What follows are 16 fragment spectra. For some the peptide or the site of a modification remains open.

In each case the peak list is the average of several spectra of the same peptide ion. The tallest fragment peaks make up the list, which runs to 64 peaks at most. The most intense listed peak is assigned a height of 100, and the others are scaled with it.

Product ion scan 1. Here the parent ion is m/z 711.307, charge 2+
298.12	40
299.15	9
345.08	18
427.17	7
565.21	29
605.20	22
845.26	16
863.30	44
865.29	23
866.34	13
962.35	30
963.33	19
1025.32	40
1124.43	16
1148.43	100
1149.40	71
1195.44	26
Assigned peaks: y5+ 605.20, y7+ +EE 863.30, y8+ +V 962.35, y10+ +AD 1148.43, b3+ +SWA 345.08, y7-H2O+ 845.26, y8+ M+1 963.33, y10+ M+1 1149.40
Sequence: SWADVEEEEEAK (fairly confident, 90%)
Explained intensity: 61%

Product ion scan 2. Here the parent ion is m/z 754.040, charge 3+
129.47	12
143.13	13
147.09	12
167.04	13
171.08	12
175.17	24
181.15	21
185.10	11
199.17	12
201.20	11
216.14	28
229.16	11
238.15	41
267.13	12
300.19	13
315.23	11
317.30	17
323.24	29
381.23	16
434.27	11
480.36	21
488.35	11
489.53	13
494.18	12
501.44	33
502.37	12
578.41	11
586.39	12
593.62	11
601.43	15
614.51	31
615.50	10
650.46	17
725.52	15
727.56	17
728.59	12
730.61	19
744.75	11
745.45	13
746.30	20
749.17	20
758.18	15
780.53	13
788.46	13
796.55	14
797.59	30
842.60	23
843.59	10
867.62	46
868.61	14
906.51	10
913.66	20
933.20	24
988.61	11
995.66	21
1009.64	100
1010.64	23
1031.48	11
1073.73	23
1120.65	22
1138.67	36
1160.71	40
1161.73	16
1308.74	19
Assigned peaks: y1+ +R 175.17, y3+ +AA 317.30, y5+ +AL 501.44, y6+ +L 614.51, y7+ +I 727.56, y8+ +D 842.60, y9+ +A 913.66, y10+ +C(cam) 1073.73, y11+ +S 1160.71, y15++ 758.18, b2+ +SQ 216.14, b3+ +V 315.23, b6+ +EAA 586.39, b7+ +C(cam) 746.30, y15-H2O++ 749.17, b2-NH3+ 199.17, y5+ M+1 502.37, y6+ M+1 615.50, y8+ M+1 843.59, y11+ M+1 1161.73
Sequence: SQVEAAC(cam)PGTVSC(cam)ADILALAAR (confident, 99%)
Explained intensity: 32%

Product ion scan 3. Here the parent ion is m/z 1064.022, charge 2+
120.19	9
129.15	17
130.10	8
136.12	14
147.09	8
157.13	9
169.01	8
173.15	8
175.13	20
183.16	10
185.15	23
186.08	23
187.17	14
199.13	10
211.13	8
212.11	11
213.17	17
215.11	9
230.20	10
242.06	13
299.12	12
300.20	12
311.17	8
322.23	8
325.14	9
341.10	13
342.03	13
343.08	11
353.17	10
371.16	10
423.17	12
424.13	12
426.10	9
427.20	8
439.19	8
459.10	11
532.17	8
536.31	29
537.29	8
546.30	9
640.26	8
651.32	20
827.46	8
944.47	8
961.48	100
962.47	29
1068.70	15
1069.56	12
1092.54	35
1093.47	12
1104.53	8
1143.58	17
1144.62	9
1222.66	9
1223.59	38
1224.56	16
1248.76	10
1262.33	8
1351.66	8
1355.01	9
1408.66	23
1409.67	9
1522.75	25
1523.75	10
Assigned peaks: y1+ +R 175.13, y2+ +F 322.23, y3+ +T 423.17, y4+ +L 536.31, y5+ +D 651.32, y8+ +PNV 961.48, y9+ +M 1092.54, y10+ +M 1223.59, y11+ +Q 1351.66, y12+ +G 1408.66, y13+ +N 1522.75, b2+ +VL 213.17, b3+ +Q 341.10, y1-H2O+ 157.13, y8-NH3+ 944.47, a2+ 185.15, imm. F 120.19, imm. Y 136.12, y4+ M+1 537.29, y8+ M+1 962.47, y9+ M+1 1093.47, y10+ M+1 1224.56, y12+ M+1 1409.67, y13+ M+1 1523.75
Sequence: VLQTYNGQMMPNVDLTFR (confident, 99%)
Explained intensity: 54%

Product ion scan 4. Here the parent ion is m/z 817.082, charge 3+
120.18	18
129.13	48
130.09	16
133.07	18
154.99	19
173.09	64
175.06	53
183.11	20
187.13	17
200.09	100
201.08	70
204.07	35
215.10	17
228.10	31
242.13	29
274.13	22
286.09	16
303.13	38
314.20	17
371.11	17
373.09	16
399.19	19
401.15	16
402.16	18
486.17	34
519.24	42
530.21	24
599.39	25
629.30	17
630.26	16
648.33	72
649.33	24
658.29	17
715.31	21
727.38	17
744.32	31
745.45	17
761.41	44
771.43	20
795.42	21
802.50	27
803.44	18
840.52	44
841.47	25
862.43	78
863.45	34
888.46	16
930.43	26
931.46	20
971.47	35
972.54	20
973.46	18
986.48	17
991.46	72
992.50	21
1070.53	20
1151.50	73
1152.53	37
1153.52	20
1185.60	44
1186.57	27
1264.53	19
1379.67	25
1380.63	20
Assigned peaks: y1+ +R 175.06, y2+ +V 274.13, y4+ +NM 519.24, y5+ +E 648.33, y6+ +L 761.41, y7+ +T 862.43, y8+ +E 991.46, y9+ +C(cam) 1151.50, y10+ +L 1264.53, y11+ +D 1379.67, b3+ +SII 314.20, b7+ 727.38, b8+ +L 840.52, b9+ +M 971.47, b9++ 486.17, b10+ +V 1070.53, b11+ +D 1185.60, b2-H2O+ 183.11, a2+ 173.09, a3+ 286.09, y5+ M+1 649.33, b8+ M+1 841.47, y7+ M+1 863.45, b9+ M+1 972.54, y8+ M+1 992.50, y9+ M+1 1152.53, b11+ M+1 1186.57, y11+ M+1 1380.63
Sequence: SIIKPGMLMVDLC(cam)ETLENMVR (confident, 99%)
Explained intensity: 53%

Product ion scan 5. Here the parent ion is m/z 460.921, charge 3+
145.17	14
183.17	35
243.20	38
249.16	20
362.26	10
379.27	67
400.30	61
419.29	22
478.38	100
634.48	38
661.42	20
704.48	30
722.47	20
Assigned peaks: y3++ +AAK 145.17, b4+ 478.38, b6+ +VG 634.48
Sequence: VLHQVGSLEEAAK (fairly confident, 90%)
Explained intensity: 32%

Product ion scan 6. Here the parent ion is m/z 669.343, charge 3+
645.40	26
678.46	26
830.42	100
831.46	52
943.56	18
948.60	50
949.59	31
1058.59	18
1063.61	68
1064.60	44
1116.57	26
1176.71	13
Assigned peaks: y8+ 948.60, y9+ +D 1063.61, y10+ +L 1176.71, b7+ 830.42, b8+ +L 943.56, b9+ +D 1058.59, b7+ M+1 831.46, y8+ M+1 949.59, y9+ M+1 1064.60
Sequence: RPFGDAWLDGVDLFLER (tentative, 60%)

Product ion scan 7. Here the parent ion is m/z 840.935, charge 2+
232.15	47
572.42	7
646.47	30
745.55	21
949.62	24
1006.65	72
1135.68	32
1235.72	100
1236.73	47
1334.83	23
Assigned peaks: y6+ 646.47, y7+ +V 745.55, y9+ +GF 949.62, y10+ +G 1006.65, y13+ +TGA 1235.72, y14+ +V 1334.83, y13+ M+1 1236.73
Sequence: SVC(cam)VTGAGGFVASELVK (fairly confident, 90%)
Explained intensity: 79%

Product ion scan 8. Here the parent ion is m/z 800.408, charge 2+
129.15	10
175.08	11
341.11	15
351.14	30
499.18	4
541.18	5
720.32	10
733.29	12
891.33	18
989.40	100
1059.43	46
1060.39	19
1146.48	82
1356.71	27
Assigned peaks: y1+ +R 175.08, y7+ 733.29, y9+ +GT 891.33, y11+ +AP 1059.43, y12+ +S 1146.48, y14+ +PL 1356.71, b4+ 341.11, b6+ +LS 541.18, y11+ M+1 1060.39
Sequence: SGVPLSAPGTSQQGSAR (fairly confident, 90%)
Explained intensity: 60%

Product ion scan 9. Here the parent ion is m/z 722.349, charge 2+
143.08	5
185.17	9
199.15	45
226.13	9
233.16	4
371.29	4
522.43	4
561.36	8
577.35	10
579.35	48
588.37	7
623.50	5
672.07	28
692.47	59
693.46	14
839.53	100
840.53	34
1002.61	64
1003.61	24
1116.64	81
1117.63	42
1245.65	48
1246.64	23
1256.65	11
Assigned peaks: y4+ 579.35, y5+ +I 692.47, y6+ +F 839.53, y7+ +Y 1002.61, y8+ +N 1116.64, y9+ +E 1245.65, y9++ 623.50, y10++ +P 672.07, b2+ +TP 199.15, y4-H2O+ 561.36, b5-NH3+ 588.37, a5+ 577.35, y5+ M+1 693.46, y6+ M+1 840.53, y7+ M+1 1003.61, y8+ M+1 1117.63, y9+ M+1 1246.64
Sequence: TPENYFIQEFR (confident, 99%)
Explained intensity: 93%

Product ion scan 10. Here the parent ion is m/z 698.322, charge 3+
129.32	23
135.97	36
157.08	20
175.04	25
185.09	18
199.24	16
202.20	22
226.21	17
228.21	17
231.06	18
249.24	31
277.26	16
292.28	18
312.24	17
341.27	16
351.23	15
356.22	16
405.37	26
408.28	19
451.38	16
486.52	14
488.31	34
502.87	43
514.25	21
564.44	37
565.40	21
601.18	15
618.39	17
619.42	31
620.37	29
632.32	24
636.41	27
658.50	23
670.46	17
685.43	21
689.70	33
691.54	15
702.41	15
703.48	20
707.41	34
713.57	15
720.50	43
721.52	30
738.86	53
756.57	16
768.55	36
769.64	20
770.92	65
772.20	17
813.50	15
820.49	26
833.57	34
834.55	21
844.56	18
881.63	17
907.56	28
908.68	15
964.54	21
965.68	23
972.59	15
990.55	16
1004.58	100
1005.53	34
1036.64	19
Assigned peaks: y6+ 636.41, y7+ +A 707.41, y8+ +L 820.49, y9+ +S 907.56, y10+ +P 1004.58, y10++ 502.87, b6+ 632.32, b7+ +A 703.48, b10+ +ESA 990.55, y6-H2O+ 618.39, b15-H2O++ 720.50, y9+ M+1 908.68, y10+ M+1 1005.53
Sequence: TEDSQAAESAVPSLASSEGEK (fairly confident, 90%)
Explained intensity: 27%

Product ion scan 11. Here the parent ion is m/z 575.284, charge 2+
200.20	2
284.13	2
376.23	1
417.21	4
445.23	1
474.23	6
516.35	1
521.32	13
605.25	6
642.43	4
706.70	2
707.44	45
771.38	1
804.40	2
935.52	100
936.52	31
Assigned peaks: y5+ 521.32, y6+ +W 707.44, y8+ +ID 935.52, y2-H2O+ 200.20, y7-H2O+ 804.40, y8+ M+1 936.52
Sequence: TIIDWDGMAK (fairly confident, 90%)
Explained intensity: 87%

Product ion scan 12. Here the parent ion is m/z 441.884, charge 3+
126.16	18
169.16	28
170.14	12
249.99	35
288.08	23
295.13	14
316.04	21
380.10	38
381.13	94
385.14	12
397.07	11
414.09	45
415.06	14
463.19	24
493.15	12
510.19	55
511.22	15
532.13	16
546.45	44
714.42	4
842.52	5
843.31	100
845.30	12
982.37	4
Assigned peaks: y3+ +SFK 381.13, y4+ +E 510.19, y6+ +FW 843.31, y4-NH3+ 493.15, a3+ 316.04, b4-H2O+ or b7-H2O++ 463.19, y4+ M+1 511.22
Sequence: TLEHFWESFK (fairly confident, 90%)
Explained intensity: 49%

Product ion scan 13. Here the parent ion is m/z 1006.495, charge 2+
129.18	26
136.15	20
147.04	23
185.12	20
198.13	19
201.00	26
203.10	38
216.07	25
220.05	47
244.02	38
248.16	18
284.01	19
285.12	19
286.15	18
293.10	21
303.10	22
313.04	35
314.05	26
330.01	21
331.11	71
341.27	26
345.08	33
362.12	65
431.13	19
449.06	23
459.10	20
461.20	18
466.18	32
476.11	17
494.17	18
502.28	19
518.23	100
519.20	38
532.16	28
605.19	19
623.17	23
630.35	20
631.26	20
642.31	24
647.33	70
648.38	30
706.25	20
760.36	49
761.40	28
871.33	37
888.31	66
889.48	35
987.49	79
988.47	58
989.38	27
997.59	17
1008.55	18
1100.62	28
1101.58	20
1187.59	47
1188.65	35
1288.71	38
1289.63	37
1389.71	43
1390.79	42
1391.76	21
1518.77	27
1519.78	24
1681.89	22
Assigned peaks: y1+ +K 147.04, y2+ +T 248.16, y3+ +N 362.12, y4+ +V 461.20, y5+ +G 518.23, y6+ +E 647.33, y7+ +I 760.36, y8+ +Q 888.31, y9+ +V 987.49, y10+ +L 1100.62, y11+ +S 1187.59, y12+ +T 1288.71, y13+ +T 1389.71, y14+ +E 1518.77, y15+ +Y 1681.89, b2+ +SN(deam) 203.10, b3+ +Q 331.11, b4+ +Y 494.17, b5+ +E 623.17, y3-NH3+ 345.08, y6-NH3+ 630.35, b2-H2O+ 185.12, b3-H2O+ 313.04, b4-H2O+ 476.11, b5-H2O+ 605.19, b6-H2O+ 706.25, a3+ 303.10, a4+ 466.18, precursor-H2O++ 997.59, imm. Y 136.15, y5+ M+1 519.20, y6+ M+1 648.38, y7+ M+1 761.40, y8+ M+1 889.48, y9+ M+1 988.47, y10+ M+1 1101.58, y11+ M+1 1188.65, y12+ M+1 1289.63, y13+ M+1 1390.79, y14+ M+1 1519.78
Sequence: SN(deam)QYETTSLVQIEGVNTK (fairly confident, 95%); SNQ(deam)YETTSLVQIEGVNTK (doubtful, 5%)
Same sequence; the site is what is uncertain.
Explained intensity: 71%

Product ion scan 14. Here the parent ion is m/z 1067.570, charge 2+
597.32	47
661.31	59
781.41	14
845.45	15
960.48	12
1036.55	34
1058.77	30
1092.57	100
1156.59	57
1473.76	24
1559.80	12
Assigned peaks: y5+ 661.31, y7+ +AI 845.45, y10+ +PTL 1156.59, b14+ 1473.76, b9-H2O+ 960.48, a6+ 597.32, precursor-H2O++ 1058.77
Sequence: VAVQLNDTHPTLAIPELM(ox)R (tentative, 60%)

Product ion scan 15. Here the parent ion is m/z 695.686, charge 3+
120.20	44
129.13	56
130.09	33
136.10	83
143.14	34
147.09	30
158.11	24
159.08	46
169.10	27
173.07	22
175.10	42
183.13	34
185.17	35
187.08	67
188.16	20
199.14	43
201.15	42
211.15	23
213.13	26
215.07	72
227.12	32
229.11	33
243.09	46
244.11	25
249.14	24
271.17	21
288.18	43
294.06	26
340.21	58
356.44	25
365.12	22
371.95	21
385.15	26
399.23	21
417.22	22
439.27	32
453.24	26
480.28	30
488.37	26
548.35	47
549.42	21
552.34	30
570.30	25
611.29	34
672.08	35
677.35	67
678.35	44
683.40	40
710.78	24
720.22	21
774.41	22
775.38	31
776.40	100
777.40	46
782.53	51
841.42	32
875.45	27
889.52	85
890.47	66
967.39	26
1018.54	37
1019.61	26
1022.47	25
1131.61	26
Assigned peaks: y1+ +R 175.10, y2+ +L 288.18, y3+ +E 417.22, y4+ +M 548.35, y5+ +E 677.35, y6+ +V 776.40, y7+ +L 889.52, y8+ +E 1018.54, y9+ +L 1131.61, b2+ +VD 215.07, b4+ +AV 385.15, b8+ 841.42, y1-NH3+ 158.11, y2-NH3+ 271.17, y3-H2O+ 399.23, a2+ 187.08, y4+ M+1 549.42, y6+ M+1 777.40, y8+ M+1 1019.61
Sequence: VDAVDDPELLELVEMELR (confident, 99%)
Explained intensity: 35%

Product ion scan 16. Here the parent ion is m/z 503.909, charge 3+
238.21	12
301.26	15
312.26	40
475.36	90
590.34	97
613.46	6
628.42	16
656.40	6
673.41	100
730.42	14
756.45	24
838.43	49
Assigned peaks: y2+ +HR 312.26, y3+ +Y 475.36, y3++ 238.21, y4+ +D 590.34, y6+ +TM(ox) 838.43, b7-NH3+ 756.45, a3+ 301.26
Sequence: RTAETLTM(ox)DYHR (fairly confident, 90%)
Explained intensity: 70%

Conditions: The origin of the sample is Zea mays. Fragmentation method: HCD. The fragment scans are low resolution (about ±0.5 m/z).